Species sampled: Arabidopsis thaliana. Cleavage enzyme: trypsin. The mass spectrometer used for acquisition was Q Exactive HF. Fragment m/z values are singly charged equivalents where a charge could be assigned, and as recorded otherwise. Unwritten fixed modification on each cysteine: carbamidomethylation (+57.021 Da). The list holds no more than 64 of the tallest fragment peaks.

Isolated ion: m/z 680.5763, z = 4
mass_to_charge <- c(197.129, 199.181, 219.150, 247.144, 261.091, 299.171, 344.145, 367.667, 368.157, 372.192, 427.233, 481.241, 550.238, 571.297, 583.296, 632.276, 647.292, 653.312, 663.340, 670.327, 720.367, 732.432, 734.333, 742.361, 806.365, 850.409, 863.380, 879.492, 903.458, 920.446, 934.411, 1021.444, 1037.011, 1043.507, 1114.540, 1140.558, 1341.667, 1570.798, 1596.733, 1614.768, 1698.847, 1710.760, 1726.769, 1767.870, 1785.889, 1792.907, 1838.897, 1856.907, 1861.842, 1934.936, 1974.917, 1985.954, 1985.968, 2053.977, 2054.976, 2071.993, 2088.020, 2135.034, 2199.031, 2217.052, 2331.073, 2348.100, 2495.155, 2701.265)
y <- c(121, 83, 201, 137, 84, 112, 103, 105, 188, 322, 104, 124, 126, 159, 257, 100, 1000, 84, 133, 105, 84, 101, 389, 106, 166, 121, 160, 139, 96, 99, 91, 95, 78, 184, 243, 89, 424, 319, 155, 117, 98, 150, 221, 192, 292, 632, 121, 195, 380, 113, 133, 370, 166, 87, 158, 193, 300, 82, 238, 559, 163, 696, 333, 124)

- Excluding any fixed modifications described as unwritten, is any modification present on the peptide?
  Yes: cyclisation to pyroglutamate on the N-terminus and oxidation on M21.

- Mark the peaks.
  197.129 a2, 261.091 int. ME, 367.667 y6^2+, 372.192 b3, 427.233 b10^3+, 550.238 y4, 583.296 y5-CH4SO, 632.276 b5, 647.292 y5, 670.327 y6-CH4SO, 734.333 y6, 863.380 y7, 920.446 b16-NH3^2+, 934.411 y8, 1021.444 y9, 1037.011 b18^2+, 1570.798 b13, 1596.733 y14, 1698.847 b14, 1767.870 b15-H2O, 1785.889 b15, 1838.897 b16-H2O, 1856.907 b16, 1861.842 y16, 1974.917 y17, 1985.968 b17, 2054.976 b18-H2O, 2088.020 y18, 2199.031 y19-H2O, 2217.052 y19, 2331.073 y20-NH3, 2348.100 y20, 2495.155 y21

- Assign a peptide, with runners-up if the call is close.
  [Gln->pyro-Glu]-QLFMELLHQRPGHQSAESPNM[Oxidation]NR, probability 99%

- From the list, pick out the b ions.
  b3, b5, b10, b13, b14, b15, b16, b17 and b18.